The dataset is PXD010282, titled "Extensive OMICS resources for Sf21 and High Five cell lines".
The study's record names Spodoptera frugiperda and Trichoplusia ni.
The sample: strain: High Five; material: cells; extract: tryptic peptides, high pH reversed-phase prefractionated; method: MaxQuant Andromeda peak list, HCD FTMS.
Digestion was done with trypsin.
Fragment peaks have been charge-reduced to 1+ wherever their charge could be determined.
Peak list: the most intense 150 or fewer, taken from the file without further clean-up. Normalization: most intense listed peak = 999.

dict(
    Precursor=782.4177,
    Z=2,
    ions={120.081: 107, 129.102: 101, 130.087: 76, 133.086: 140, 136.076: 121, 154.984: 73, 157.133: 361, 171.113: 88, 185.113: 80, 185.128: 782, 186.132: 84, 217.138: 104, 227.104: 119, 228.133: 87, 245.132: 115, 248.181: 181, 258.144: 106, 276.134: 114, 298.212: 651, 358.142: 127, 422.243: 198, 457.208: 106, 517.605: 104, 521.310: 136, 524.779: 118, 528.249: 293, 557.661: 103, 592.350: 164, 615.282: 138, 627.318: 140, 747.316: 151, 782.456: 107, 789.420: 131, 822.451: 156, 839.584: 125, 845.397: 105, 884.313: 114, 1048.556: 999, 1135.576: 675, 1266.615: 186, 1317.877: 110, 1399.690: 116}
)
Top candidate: ALLMSPEMVAVFQK
Posterior probability: 0.99
Theoretical neutral mass: 1562.8201 Da; Precursor mass error: +0.5 ppm; Bond coverage: 8 of 13; Taxon: Trichoplusia ni; Residues the ladder does not order: A1-L2, P6-E7, M8-V9, F12-K14
Fragment assignments:
* 120.08 = Imm-F
* 129.10 = y1-H2O
* 130.09 = y1-NH3
* 157.13 = a2
* 171.11 = int VA
* 185.13 = b2
* 186.13 = b2 M+1
* 217.14 = int LM-CO
* 227.10 = int PE
* 245.13 = int LM
* 258.14 = y2-NH3
* 276.13 = int FQ
* 298.21 = b3
* 358.14 = int PEM
* 422.24 = y3
* 457.21 = int PEMV
* 521.31 = y4
* 524.78 = y9++
* 528.25 = int PEMVA
* 592.35 = y5
* 627.32 = int PEMVAV
* 822.45 = y7
* 1048.56 = y9
* 1135.58 = y10
* 1266.62 = y11
* 1399.69 = b13-H2O